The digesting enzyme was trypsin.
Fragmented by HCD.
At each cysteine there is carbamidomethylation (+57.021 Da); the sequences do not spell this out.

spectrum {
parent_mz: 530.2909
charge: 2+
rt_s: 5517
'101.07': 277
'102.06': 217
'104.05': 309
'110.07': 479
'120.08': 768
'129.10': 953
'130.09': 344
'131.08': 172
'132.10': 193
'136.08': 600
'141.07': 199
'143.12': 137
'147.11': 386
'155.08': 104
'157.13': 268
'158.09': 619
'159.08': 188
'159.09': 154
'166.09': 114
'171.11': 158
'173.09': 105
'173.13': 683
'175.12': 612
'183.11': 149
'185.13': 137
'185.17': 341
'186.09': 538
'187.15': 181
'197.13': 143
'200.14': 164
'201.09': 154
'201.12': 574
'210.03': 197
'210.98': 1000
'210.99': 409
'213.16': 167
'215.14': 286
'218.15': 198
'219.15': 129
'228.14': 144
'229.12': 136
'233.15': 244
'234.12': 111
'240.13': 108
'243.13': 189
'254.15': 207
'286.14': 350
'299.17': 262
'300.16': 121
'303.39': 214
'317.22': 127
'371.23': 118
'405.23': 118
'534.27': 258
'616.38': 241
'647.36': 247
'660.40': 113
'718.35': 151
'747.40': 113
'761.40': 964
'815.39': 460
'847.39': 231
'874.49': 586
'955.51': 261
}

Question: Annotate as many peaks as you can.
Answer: 175.12 y1, 405.23 y3, 534.27 y4, 647.36 y5, 761.40 y6, 874.49 y7, 186.09 b2, 299.17 b3, 158.09 a2, 102.06 immonium E, 104.05 immonium M

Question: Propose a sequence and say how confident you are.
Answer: NAINLEMVR
Confidence: 0.90
Close rivals: none

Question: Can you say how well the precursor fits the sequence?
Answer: Computed m/z 530.2844, giving +12.2 ppm error.